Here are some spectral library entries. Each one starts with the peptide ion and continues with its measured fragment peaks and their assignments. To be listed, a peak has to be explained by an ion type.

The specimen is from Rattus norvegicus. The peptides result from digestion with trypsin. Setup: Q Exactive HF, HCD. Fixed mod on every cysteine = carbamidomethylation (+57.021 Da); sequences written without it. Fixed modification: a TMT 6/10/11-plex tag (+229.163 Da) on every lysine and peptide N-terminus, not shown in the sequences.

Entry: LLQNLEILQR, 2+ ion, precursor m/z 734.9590
102.06 13 immonium E
175.12 61 y(1)
230.17 100 whole tag
286.15 14 y(2)-NH3
315.26 23 a(1)
343.25 45 b(1)
377.24 13 y(6)-H2O++
456.34 28 b(2)
529.35 20 y(4)
698.44 20 b(4)
726.45 21 parent-NH3++
811.53 15 b(5)
885.51 12 y(7)
940.57 47 b(6)
1013.58 21 y(8)
1053.67 22 b(7)
1126.67 36 y(9)
1166.73 17 b(8)
Probability correct: 99%

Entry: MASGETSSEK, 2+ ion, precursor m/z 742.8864
230.17 100 whole tag
361.21 21 b(1)
376.28 57 y(1)
432.25 13 b(2)
679.37 18 y(4)
733.89 16 parent-H2O++
780.43 13 y(5)
966.50 14 y(7)
1124.57 19 y(9)
Probability correct: 99%